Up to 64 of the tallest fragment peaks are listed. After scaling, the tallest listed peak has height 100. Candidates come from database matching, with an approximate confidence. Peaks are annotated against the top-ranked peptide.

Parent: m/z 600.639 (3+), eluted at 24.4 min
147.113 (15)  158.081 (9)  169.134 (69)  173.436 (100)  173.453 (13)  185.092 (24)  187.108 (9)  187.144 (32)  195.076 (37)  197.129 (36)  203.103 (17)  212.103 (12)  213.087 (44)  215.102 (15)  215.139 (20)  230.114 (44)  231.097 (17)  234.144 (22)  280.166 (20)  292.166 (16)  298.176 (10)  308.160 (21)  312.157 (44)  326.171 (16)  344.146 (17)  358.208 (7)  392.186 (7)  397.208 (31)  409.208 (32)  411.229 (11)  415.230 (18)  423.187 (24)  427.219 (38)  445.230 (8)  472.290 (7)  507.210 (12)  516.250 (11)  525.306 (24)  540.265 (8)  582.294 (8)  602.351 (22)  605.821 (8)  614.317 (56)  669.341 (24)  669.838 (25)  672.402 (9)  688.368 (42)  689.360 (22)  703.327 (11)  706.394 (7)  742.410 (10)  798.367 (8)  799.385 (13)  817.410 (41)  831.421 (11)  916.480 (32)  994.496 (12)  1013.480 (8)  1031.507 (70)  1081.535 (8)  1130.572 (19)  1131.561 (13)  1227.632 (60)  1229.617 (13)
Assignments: y1 147.11, int PV-28 169.13, int VD-28 187.11, int TI-28 187.14, int PV 197.13, a2 203.10, int TQ-18 212.10, b2-18 213.09, int VD 215.10, int TI 215.14, int TQ 230.11, b2 231.10, y2 234.14, int YK 292.17, int PVD 312.16, b3-18 326.17, int DVE 344.15, y3 397.21, y6^2 409.21, b4-18 427.22, b4 445.23, int DVEY 507.21, y4 525.31, int PVDVE 540.27, y10^2 614.32, y11-18^2 669.34, y11-17^2 669.84, y5 688.37, int PVDVEY 703.33, y6 817.41, y7 916.48, y8 1031.51, y9 1130.57, y10 1227.63
Peptide candidates:
  ETITQPVDVEYKYSK (99%)
Modified residues: none
Theoretical neutral mass: 1798.8989 Da
Backbone bonds with an ion: 12 of 14
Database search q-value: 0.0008
Order not shown by the fragments: E1-T2, I3-T4

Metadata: The biological source of the sample is Clostridioides difficile 630. RNA-binding proteins of Clostridium difficile strain 630 were captured from cell lysate with biotinylated bait RNAs on streptavidin beads and identified by mass spectrometry. The sample: strain: 630; material: cell lysate; extract: RNA-bait pull-down eluate (streptavidin beads). Digestion: trypsin. Fragmentation was carried out by HCD, with Orbitrap Fusion as the instrument.